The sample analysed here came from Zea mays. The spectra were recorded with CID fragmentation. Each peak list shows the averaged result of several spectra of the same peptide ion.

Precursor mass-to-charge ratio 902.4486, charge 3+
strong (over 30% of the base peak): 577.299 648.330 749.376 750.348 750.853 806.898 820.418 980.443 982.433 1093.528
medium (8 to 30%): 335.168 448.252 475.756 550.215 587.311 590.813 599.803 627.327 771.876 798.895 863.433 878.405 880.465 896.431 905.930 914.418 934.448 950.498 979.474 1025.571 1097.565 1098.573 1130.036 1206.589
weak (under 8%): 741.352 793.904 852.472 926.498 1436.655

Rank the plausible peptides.
LVHFDGPLAFTADDLLC[Carbamidomethyl]ATAEIMGK (prob. 99%)

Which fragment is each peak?
335.168 y3; 448.252 y4; 475.756 b9++; 577.299 y5; 590.813 b11-H2O++; 599.803 b11++; 648.330 y6; 741.352 b14-H2O++; 749.376 y7; 750.348 b14++; 806.898 b15++; 820.418 y8; 863.433 b16++; 878.405 y16++; 896.431 parent-H2O+++; 934.448 b17-H2O++; 950.498 b9; 980.443 y9; 1093.528 y10; 1097.565 b10; 1098.573 b10 M+1; 1206.589 y11; 1436.655 y13

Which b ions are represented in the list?
b9, b10, b11, b14, b15 and b16.

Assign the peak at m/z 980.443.
That peak, m/z 980.443, is y9: the last 9 residues (CATAEIMGK), charge 1+.